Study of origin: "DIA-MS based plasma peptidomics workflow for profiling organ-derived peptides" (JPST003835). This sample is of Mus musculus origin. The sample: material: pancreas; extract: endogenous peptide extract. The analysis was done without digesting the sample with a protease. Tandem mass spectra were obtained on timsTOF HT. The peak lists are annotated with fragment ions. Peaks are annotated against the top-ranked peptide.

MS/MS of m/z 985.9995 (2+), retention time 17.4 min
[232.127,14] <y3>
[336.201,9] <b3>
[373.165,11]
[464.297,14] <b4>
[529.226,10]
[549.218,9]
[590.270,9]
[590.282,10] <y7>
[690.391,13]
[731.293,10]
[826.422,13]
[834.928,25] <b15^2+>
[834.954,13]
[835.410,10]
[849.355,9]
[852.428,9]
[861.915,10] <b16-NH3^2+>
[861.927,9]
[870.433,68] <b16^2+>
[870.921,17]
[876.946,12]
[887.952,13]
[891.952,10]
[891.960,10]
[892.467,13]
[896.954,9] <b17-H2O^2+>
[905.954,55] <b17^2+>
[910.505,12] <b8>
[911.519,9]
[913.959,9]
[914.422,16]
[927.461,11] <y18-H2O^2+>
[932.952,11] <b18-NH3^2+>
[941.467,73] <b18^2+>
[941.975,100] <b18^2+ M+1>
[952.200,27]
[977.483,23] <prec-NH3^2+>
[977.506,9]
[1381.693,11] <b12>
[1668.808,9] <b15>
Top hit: VVHKAFVEVNEEGTEAAAA (confidence 0.90)
Modifications: none
Molecular formula: C86H135N23O30
Mass error: +5.0 ppm
Intensity explained: 63%
Bonds covered: 8 of 18
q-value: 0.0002
Precursor neutral mass: 1969.984 Da